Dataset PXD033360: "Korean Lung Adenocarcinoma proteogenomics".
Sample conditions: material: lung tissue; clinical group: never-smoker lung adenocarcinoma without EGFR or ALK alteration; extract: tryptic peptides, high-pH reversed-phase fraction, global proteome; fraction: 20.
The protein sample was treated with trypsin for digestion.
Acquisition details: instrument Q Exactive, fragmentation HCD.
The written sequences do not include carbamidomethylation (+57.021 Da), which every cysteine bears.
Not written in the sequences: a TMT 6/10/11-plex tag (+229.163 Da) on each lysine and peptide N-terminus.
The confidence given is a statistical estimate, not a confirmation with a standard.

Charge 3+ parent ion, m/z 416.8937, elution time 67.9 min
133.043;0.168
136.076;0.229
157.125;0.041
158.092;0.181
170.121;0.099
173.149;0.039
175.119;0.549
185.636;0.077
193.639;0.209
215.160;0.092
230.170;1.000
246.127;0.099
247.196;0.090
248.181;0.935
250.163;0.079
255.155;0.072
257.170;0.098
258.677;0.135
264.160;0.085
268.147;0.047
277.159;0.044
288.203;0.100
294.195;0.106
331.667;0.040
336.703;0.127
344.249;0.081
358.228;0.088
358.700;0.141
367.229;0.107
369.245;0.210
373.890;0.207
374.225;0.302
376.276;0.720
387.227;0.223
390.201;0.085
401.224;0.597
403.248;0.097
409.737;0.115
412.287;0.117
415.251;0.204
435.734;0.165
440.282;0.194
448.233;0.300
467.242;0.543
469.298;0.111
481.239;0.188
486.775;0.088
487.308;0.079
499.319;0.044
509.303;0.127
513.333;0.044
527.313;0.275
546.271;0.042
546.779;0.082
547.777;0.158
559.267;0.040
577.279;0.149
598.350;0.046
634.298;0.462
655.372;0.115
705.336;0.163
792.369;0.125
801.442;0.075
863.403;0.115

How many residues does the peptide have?
Length: 9 residues.

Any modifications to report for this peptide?
No.

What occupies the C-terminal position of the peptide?
Arginine, written R.

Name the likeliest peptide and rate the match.
RASAGECLR (prob. 0.99)

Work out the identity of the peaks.
y1 at 175.119; y2 at 288.203; y3 at 448.233; y4 at 577.279; y5 at 634.298; y6 at 705.336; y7 at 792.369; y8 at 863.403; b1++ at 193.639; b5++ at 336.703; b6 at 801.442; b6++ at 401.224; b7++ at 481.239; y1-NH3 at 158.092; y4-H2O at 559.267; b2-NH3 at 440.282; b3-NH3 at 527.313; b3-NH3++ at 264.160; b4-NH3 at 598.350; b5-NH3 at 655.372; imm(C(cam)) at 133.043; cleaved tag at 230.170